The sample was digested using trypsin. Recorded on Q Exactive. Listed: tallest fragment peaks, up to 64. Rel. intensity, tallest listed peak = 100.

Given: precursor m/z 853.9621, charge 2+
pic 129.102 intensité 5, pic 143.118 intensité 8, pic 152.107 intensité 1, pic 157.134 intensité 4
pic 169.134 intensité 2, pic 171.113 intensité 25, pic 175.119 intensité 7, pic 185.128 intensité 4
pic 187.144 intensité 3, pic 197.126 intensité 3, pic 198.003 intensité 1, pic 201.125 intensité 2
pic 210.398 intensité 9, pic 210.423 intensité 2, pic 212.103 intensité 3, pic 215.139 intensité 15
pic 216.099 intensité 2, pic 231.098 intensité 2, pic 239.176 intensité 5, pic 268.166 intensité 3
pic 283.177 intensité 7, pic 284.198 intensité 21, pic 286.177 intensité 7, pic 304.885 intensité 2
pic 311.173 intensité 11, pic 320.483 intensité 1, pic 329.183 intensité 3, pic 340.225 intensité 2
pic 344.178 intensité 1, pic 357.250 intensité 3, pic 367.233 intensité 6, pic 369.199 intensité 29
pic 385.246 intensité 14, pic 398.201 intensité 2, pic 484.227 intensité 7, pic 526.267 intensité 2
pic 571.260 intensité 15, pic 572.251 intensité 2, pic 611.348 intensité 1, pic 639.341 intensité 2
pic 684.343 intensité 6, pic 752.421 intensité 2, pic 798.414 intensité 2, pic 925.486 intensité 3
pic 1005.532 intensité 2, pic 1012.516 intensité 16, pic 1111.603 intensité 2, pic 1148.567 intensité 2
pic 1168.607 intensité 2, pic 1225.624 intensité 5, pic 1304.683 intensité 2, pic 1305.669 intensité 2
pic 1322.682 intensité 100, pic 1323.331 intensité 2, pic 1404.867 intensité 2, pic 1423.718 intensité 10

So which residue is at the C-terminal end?
Arginine, R.

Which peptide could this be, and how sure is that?
VALTPGGVSQLISN[+0.9840]GHR
Posterior probability: 0.99

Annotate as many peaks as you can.
175.12 = y1, 369.20 = y3, 484.23 = y4, 571.26 = y5, 684.34 = y6, 925.49 = y8, 1012.52 = y9, 1168.61 = y11, 1225.62 = y12, 1322.68 = y13, 1423.72 = y14, 171.11 = b2, 284.20 = b3, 385.25 = b4, 367.23 = b4-H2O, 143.12 = a2, 357.25 = a4, 157.13 = int(AL-CO), 185.13 = int(AL), 187.14 = int(LT-CO), 197.13 = int(LT-H2O), 201.13 = int(IS), 212.10 = int(PGG), 215.14 = int(LT), 216.10 = int(SQ), 268.17 = int(ALT-H2O), 286.18 = int(ALT), 311.17 = int(PGGV), 329.18 = int(SQL), 398.20 = int(PGGVS)

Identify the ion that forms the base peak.
m/z 1322.682 is identified as y13, representing the last 13 residues (PGGVSQLISNGHR), charge 1+.